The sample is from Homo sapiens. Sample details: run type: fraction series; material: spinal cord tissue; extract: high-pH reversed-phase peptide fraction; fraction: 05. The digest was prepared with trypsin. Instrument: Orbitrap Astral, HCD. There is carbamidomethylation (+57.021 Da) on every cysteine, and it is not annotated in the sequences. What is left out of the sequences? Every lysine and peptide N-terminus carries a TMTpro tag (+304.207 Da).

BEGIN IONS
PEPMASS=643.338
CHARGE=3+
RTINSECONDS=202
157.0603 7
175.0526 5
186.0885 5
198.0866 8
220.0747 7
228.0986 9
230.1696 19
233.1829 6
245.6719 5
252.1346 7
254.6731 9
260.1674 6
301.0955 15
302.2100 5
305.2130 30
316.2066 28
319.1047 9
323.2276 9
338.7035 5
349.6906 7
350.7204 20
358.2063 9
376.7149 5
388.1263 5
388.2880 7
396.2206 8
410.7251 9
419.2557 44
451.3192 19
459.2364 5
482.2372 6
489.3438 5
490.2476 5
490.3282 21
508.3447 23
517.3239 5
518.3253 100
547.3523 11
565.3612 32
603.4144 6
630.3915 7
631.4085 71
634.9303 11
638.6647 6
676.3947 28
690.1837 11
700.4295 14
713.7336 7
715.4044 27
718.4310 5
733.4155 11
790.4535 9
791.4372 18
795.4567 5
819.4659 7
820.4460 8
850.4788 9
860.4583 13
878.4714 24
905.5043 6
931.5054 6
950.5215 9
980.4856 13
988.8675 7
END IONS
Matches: {"NVLCSACS[Dehydrated]GQGGK": "85%"}
Chemical formula: C67[13C]14H136N20[15N]4O25S2 | Theoretical neutral mass: 1926.9901 Da | Source protein: DnaJ homolog subfamily A member 2 (DNAJA2, O60884) | Location: 140-152 | Taxon: Homo sapiens | Observed mass: 1926.992 Da | Order not fixed by the main ion series: S8-Q10
Peak labels: 186.09 = internal GQ | 254.67 = y2++ | 301.10 = internal ACS[Dehydrated] | 305.21 = whole tag | 319.10 = internal CSA | 338.70 = y4-NH3++ | 388.13 = internal SACS[Dehydrated] | 419.26 = b1 | 451.32 = y1 | 490.25 = y7++ | 490.33 = a2 | 508.34 = y2 | 518.33 = b2 | 547.35 = y3-H2O | 565.36 = y3 | 603.41 = a3 | 631.41 = b3 | 676.39 = y4-NH3 | 733.42 = y5-NH3 | 791.44 = b4 | 819.47 = y6 | 850.48 = a5 | 860.46 = b5-H2O | 878.47 = b5 | 931.51 = b6-H2O